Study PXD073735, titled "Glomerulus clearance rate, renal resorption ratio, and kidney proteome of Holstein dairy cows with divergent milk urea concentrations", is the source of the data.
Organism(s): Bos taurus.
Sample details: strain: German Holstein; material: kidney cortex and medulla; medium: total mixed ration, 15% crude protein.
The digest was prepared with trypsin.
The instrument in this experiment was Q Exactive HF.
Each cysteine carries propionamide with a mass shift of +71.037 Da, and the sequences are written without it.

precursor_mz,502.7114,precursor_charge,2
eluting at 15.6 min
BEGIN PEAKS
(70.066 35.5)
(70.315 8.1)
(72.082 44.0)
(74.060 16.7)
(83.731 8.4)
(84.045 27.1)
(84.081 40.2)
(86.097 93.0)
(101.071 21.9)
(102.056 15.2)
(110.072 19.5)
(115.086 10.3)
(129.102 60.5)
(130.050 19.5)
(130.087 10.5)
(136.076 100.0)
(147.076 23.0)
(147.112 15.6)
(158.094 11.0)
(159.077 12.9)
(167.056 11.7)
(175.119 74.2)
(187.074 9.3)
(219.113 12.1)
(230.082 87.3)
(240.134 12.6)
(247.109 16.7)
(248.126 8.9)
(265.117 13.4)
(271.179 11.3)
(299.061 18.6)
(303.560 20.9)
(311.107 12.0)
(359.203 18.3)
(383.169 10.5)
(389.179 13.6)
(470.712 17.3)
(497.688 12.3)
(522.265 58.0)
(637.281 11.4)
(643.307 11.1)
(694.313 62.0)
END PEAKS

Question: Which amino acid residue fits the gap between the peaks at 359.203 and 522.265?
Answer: The gap equals 163.062 and corresponds to tyrosine (Y), which has a residue mass of 163.063.

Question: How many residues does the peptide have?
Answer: Peptide length = 8 residues.

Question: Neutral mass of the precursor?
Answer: Neutral mass = 2 × (m/z − 1.00728) = 1003.408 Da.

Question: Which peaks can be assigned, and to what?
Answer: {"70.07": "Imm-P", "136.08": "Imm-Y", "158.09": "y1-NH3", "175.12": "y1", "247.11": "b2-CH4SO", "311.11": "b2", "359.20": "y3", "470.71": "precursor-CH4SO(2+)", "522.27": "y4", "694.31": "y6"}

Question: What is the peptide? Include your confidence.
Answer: YM(+15.99)GDYPSR [very likely, 95%]

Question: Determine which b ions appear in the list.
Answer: b2.

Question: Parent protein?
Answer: Unconventional myosin-VIIb (MYO7B, A0AAA9T0J5), residues 1701 to 1708.

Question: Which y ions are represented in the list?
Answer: y1, y3, y4 and y6.

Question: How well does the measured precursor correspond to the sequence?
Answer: The calculated m/z comes out at 502.7107, for an error of +1.3 ppm.